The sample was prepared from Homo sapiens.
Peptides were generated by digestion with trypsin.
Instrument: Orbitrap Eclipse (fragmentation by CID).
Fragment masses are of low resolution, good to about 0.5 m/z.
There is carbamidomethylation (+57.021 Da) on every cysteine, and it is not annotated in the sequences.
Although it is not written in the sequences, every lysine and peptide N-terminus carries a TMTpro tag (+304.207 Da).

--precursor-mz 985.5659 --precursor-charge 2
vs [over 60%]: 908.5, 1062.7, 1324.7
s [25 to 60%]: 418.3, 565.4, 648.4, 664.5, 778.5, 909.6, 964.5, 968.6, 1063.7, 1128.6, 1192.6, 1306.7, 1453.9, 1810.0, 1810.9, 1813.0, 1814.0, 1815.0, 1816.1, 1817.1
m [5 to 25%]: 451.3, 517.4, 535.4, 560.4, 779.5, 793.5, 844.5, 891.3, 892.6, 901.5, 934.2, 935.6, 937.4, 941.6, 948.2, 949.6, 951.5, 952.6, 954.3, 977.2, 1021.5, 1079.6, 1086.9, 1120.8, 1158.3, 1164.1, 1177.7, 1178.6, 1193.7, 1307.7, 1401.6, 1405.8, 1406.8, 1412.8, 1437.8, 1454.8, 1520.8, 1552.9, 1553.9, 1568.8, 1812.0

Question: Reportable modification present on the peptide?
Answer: None.

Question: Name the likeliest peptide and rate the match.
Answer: IVFEDGNINVNK (99%)

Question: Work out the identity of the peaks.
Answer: 418.3 (b1) | 451.3 (y1) | 517.4 (b2) | 565.4 (y2) | 664.5 (y3 or b3) | 778.5 (y4) | 779.5 (y4+i) | 793.5 (b4) | 908.5 (b5) | 909.6 (b5+i) | 1062.7 (y7) | 1063.7 (y7+i) | 1079.6 (b7) | 1177.7 (y8) | 1178.6 (y8+i) | 1192.6 (b8) | 1193.7 (b8+i) | 1306.7 (y9 or b9) | 1405.8 (b10) | 1406.8 (b10+i) | 1453.9 (y10) | 1454.8 (y10+i) | 1552.9 (y11)

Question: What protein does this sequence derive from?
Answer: Dihydropyrimidinase-related protein 1 (CRMP1, Q14194), residues 452 to 463.

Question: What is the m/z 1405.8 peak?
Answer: The signal at m/z 1405.8 is annotated b10: the first 10 residues (IVFEDGNINV), charge 1+.

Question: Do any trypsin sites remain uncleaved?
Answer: Missed cleavages: none.